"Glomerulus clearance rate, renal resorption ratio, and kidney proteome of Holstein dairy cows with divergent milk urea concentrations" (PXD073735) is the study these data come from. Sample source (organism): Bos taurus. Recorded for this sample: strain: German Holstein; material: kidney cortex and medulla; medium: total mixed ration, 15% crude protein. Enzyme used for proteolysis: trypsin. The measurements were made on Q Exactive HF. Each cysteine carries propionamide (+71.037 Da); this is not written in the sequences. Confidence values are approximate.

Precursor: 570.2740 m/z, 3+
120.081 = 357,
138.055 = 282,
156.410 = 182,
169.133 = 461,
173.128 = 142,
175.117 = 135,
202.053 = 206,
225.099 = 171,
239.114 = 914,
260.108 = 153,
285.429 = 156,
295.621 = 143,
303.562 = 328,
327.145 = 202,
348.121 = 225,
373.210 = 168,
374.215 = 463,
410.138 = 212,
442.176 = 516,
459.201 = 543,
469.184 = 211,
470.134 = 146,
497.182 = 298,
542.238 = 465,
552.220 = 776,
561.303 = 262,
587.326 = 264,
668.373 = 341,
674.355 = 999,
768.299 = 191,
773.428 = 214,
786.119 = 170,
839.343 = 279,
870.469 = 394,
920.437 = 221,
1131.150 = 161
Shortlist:
1. MGAVFM[Oxidation]DAPVSGGVGAAR - 85%
Theoretical neutral mass: 1707.8073 Da; Matched intensity: 32%; Cleavages seen: 8 of 17; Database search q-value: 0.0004; Source protein: 3-hydroxyisobutyrate dehydrogenase, mitochondrial (HIBADH, Q2HJD7); Measured neutral mass: 1707.800 Da; Residues whose order the peaks leave open: M1-A3, V4-D7, G12-V14, G15-A17
What each peak is: F immonium = 120.081, y1 = 175.117, b3 = 260.108, y4 = 374.215, internal-FM[Oxidation]D = 410.138, y7 = 587.326, y8 = 674.355, b7 = 768.299, y9 = 773.428, b8 = 839.343, y10 = 870.469